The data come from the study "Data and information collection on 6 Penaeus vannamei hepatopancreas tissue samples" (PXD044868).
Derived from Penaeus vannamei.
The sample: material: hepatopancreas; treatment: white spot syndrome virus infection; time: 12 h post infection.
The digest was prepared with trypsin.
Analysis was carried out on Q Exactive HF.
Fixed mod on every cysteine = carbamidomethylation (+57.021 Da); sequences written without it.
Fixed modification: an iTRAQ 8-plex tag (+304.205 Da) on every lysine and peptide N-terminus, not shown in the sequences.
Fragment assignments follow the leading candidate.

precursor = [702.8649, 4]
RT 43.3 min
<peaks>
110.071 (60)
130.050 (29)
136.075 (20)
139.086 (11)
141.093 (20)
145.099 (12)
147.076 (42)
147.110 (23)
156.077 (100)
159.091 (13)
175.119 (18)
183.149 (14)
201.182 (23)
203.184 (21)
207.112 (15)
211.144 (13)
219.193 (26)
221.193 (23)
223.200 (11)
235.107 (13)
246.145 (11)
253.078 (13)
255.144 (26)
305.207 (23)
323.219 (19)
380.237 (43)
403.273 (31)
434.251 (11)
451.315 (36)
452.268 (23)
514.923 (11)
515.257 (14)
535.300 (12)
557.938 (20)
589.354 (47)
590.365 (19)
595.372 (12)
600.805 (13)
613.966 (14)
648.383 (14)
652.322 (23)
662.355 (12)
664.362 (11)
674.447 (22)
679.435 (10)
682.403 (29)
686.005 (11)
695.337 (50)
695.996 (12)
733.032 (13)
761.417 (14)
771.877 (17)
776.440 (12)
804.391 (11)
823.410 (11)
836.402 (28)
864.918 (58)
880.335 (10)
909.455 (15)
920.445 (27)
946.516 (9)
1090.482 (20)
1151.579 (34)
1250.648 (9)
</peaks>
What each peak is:
mz,ion
451.315,y1 +K
595.372,y3 +GS
682.403,y4 +S
434.251,b1 +E
535.300,b2 +T
648.383,b3 +L
776.440,b4 +Q
1151.579,y8-H2O
136.075,imm(Y)
Peptide call: ETLQTCLPAGTYCDVISGSK
Estimated confidence: high
Modifications: only the fixed ones | Molecular formula: C106[13C]14H198N30[15N]2O40S2 | Cleavages seen: 7 of 19 | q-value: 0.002 | Residues whose order the peaks leave open: T5-I16, G18-S19